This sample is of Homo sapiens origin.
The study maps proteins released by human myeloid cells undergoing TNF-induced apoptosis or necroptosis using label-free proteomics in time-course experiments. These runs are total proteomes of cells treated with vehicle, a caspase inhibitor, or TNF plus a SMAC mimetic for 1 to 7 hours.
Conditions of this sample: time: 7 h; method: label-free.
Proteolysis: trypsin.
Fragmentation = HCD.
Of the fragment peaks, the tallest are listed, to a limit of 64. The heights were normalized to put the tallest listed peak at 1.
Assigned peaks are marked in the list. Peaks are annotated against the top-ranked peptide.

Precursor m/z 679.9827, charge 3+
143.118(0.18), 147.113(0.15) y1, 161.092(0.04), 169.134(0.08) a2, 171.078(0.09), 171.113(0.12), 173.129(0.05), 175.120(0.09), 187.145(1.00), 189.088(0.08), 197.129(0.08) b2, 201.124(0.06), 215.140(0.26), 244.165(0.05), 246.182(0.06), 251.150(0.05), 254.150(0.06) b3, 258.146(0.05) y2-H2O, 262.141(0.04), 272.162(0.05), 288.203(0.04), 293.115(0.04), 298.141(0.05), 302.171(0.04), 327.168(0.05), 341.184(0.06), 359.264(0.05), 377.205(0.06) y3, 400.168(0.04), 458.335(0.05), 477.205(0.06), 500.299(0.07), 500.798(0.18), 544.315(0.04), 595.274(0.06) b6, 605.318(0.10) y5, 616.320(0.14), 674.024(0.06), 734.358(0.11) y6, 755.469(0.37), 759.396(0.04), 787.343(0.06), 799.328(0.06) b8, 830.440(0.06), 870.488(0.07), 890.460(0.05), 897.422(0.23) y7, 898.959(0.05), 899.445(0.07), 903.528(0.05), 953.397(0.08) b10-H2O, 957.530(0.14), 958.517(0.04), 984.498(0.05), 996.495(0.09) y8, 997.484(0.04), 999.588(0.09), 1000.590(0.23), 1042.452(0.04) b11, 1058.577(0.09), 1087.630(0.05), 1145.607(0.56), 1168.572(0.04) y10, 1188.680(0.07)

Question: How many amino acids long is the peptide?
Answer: 19 residues in total.

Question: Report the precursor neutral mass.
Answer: First m/z − 1.00728, then × 3: 2036.926 Da.

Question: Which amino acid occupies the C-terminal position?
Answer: It is lysine (K).

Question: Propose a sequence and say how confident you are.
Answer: PVGPEDM[Oxidation]GATAVYELDTEK
Chance of being right: 99%
Close rivals: -

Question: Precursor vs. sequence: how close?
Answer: Against the calculated m/z of 679.9822, the error is +0.7 ppm.

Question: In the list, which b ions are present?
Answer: b2, b3, b6, b8 and b11.

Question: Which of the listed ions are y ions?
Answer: y1, y3, y5, y6, y7, y8 and y10.